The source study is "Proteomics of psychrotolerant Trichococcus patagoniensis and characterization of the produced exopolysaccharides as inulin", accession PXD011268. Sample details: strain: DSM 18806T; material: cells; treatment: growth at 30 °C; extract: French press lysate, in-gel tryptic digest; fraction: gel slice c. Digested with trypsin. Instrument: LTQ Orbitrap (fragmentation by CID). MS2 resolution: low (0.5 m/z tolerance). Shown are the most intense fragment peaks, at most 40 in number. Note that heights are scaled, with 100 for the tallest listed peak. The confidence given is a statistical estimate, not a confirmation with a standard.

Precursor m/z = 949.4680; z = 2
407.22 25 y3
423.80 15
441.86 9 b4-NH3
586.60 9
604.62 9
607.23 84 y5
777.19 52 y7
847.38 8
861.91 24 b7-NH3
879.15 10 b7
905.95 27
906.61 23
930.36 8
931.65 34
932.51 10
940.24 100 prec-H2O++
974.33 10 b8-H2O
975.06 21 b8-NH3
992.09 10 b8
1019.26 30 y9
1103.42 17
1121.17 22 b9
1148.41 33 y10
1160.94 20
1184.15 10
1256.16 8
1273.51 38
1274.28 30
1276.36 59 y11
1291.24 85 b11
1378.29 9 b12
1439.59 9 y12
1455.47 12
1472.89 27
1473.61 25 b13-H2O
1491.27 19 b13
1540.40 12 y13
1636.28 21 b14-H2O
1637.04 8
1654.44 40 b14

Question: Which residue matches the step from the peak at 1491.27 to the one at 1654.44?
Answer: The gap comes to 163.17. The residue that fits is tyrosine (Y), residue mass 163.06.

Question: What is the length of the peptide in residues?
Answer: Residues: 16.

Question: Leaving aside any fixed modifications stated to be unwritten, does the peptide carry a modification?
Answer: Modifications to report: none.

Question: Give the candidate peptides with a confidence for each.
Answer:
1. QNDTYQEIEGISIYPK (very strong, 99%)

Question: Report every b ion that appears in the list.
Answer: b7, b8, b9, b11, b12, b13 and b14.

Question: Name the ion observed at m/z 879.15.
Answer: The identity of the m/z 879.15 peak is b7: the first 7 residues (QNDTYQE), charge 1+.

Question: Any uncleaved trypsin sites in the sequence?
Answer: None.

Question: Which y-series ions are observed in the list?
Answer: y3, y5, y7, y9, y10, y11, y12 and y13.